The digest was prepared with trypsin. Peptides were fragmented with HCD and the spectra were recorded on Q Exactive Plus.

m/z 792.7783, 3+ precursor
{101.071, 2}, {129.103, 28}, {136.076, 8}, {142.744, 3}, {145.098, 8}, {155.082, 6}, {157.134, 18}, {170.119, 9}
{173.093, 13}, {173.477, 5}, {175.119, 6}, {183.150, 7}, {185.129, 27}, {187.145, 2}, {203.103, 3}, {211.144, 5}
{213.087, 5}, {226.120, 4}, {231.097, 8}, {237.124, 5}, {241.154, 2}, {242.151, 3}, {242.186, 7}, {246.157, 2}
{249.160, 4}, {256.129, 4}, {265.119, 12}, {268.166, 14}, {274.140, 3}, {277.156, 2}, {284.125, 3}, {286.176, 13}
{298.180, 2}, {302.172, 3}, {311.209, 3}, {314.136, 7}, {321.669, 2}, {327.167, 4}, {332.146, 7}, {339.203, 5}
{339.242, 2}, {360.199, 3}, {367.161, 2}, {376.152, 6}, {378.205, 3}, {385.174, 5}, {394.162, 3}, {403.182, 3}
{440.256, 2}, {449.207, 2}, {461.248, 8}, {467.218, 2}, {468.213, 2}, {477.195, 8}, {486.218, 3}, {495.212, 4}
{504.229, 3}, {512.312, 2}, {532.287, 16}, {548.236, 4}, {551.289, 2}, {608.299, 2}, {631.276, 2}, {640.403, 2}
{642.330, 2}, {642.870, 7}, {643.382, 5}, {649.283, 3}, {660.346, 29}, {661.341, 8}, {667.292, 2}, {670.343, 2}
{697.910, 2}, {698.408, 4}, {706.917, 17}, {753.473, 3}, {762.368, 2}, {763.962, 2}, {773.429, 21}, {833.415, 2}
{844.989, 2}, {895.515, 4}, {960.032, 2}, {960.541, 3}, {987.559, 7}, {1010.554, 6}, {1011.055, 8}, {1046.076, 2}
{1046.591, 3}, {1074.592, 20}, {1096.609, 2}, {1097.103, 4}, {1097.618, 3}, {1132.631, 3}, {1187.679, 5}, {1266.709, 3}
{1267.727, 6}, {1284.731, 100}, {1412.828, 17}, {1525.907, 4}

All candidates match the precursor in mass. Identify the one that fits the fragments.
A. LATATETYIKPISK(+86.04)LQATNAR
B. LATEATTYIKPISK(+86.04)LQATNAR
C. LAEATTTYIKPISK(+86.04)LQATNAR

A, i.e. LATATETYIKPISK(+86.04)LQATNAR.

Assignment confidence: strong, 90%
Ion assignments: 101.071: imm. Q; 136.076: imm. Y; 145.098: internal AT-CO; 155.082: internal AT-H2O; 157.134: a2; 173.093: internal AT; 175.119: y1; 183.150: internal PI-CO; 185.129: b2; 203.103: internal TE-CO; 211.144: internal PI; 213.087: internal TE-H2O; 231.097: internal TE; 237.124: internal TY-CO; 242.151: internal LQ; 242.186: internal IK; 246.157: y2; 249.160: internal YI-CO; 256.129: internal TAT-H2O; 265.119: internal TY; 268.166: b3-H2O; 274.140: internal TAT; 277.156: internal YI; 286.176: b3; 298.180: internal PIS; 302.172: internal SK(+86.04); 314.136: internal TET-H2O; 321.669: y6-H2O++; 332.146: internal TET; 339.203: b4-H2O; 339.242: internal IKP; 360.199: y3; 376.152: internal ETY-H2O; 378.205: internal TYI; 394.162: internal ETY; 403.182: internal TATE; 440.256: b5-H2O; 461.248: y4; 495.212: internal TETY; 512.312: internal PISK(+86.04); 532.287: y5; 642.330: y6-H2O; 642.870: y11++; 660.346: y6; 670.343: b7-H2O; 697.910: y12-H2O++; 698.408: y12-NH3++; 706.917: y12++; 773.429: y7; 833.415: b8-H2O; 844.989: y14++; 895.515: y15++; 960.032: y16++; 960.541: y16++ isotope; 987.559: y8; 1010.554: y17++; 1011.055: y17++ isotope; 1046.076: y18++; 1074.592: y9; 1096.609: y19++; 1097.103: y19++ isotope; 1187.679: y10; 1266.709: y11-H2O; 1284.731: y11; 1412.828: y12; 1525.907: y13